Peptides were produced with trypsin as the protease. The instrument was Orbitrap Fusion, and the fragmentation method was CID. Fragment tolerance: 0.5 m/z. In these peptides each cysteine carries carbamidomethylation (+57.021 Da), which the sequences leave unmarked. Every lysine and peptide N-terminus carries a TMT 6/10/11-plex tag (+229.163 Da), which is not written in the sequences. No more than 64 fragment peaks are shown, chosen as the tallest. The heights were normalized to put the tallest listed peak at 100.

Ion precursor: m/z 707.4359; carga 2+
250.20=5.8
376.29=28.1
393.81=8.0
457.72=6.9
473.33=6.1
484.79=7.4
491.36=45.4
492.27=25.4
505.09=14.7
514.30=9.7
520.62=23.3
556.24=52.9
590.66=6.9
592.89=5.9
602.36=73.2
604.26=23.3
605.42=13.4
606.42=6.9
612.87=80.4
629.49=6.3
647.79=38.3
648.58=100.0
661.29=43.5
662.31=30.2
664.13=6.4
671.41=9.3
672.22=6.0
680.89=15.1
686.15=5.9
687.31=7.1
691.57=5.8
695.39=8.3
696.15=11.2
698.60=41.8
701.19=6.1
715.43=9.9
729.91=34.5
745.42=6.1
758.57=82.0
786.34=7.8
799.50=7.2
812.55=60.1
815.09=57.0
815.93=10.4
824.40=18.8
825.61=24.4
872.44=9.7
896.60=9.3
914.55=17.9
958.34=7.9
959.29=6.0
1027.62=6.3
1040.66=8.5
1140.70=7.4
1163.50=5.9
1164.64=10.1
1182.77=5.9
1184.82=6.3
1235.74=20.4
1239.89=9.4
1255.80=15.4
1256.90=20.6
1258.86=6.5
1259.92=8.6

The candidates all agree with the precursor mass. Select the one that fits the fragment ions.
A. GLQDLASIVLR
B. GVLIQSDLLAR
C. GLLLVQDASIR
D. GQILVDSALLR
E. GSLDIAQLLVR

Choice E (GSLDIAQLLVR). b and y ions with a match: 3 for A, 2 for B, 1 for C, 1 for D and 10 for E.

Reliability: 99%
Peaks accounted for: 602.36 [b(4)], 698.60 [precursor-H2O^2], 715.43 [b(5)], 786.34 [b(6)], 812.55 [y(7)], 896.60 [b(7)-H2O], 914.55 [b(7)], 1027.62 [b(8)], 1040.66 [y(9)], 1140.70 [b(9)], 1239.89 [b(10)]